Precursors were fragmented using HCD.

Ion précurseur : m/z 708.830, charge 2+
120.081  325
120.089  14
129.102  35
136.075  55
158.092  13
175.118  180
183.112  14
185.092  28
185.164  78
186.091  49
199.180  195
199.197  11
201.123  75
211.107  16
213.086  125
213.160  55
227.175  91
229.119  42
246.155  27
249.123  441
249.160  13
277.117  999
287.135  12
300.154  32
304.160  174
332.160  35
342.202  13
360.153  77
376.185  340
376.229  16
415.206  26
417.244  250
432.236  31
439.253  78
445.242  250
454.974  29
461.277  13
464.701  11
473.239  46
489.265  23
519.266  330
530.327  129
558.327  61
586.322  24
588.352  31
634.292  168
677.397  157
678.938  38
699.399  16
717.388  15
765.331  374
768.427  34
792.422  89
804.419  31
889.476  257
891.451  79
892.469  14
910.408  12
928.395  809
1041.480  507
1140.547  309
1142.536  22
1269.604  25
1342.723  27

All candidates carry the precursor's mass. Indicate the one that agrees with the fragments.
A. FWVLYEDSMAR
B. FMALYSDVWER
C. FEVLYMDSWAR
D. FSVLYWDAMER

Best fit: C

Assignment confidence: confident
Ions assigned: 277.12 is b_2 | 928.40 is y_7 | 1041.48 is y_8 | 249.12 is a_2 | 765.33 is y_6 | 376.19 is b_3 | 519.27 is y_4 | 120.08 is Imm-F | 1140.55 is y_9 | 175.12 is y_1 | 634.29 is y_5 | 185.16 is int(VL-CO) | 201.12 is int(EV-CO) | 213.16 is int(VL) | 136.08 is Imm-Y | 229.12 is int(EV) | 432.24 is y_3 | 246.16 is y_2 | 415.21 is y_3-NH3 | 489.27 is b_4 | 211.11 is int(EV-H2O) | 461.28 is a_4 | 158.09 is y_1-NH3 | 342.20 is int(EVL) | 464.70 is y_7^2